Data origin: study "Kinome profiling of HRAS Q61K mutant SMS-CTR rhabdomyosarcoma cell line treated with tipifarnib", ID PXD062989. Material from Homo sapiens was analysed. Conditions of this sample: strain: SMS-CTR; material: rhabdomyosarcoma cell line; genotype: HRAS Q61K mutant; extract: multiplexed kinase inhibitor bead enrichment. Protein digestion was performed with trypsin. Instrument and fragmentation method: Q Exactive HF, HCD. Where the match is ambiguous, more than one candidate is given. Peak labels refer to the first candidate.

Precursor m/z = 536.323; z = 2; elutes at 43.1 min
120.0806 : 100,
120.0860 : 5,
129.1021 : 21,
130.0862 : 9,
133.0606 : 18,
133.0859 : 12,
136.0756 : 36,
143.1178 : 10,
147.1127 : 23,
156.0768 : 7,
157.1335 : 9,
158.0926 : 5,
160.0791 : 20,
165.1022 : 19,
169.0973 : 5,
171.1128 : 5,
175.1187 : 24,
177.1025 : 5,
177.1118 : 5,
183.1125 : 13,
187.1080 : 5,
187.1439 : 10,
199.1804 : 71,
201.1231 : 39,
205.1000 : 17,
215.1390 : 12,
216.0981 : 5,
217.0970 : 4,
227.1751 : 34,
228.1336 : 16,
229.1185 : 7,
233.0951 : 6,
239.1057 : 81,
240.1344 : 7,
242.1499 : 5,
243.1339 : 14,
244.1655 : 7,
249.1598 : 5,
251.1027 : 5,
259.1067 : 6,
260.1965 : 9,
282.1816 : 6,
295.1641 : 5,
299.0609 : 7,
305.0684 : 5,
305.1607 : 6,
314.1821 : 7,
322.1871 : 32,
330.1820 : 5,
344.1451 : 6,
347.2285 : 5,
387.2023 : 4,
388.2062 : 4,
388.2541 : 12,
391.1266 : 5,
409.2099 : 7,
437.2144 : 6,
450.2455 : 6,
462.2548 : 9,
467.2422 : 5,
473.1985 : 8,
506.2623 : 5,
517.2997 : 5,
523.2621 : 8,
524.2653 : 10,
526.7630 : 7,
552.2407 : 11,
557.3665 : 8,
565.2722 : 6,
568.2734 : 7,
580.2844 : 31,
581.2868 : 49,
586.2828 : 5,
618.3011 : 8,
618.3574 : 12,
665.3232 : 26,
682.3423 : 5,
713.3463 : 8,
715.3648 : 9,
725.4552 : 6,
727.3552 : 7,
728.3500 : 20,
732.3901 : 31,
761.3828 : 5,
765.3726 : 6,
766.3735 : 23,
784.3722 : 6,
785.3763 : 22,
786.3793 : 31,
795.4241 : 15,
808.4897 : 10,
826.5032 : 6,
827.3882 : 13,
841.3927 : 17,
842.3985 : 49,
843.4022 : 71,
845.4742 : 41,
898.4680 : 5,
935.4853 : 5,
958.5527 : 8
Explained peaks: {"129.10": "y1-H2O", "130.09": "y1-NH3", "147.11": "y1", "199.18": "a2", "227.18": "b2", "260.20": "y2", "388.25": "y4", "517.30": "y5", "715.36": "y7-NH3", "732.39": "y7", "795.42": "b8-NH3", "845.47": "y8", "958.55": "y9"}
Ranked matches:
1) LLINTEGAIK [near certain, 99%]
Molecular formula: C48H86N12O15
Theoretical neutral mass: 1070.6336 Da
Matched intensity: 20%
Cleavages seen: 7 of 9
Protein: Cyclin-dependent kinase 2 (CDK2, P24941)
Species: Homo sapiens
Specificity: one end was not made by the enzyme
Order not shown by the fragments: N4-T5, G7-A8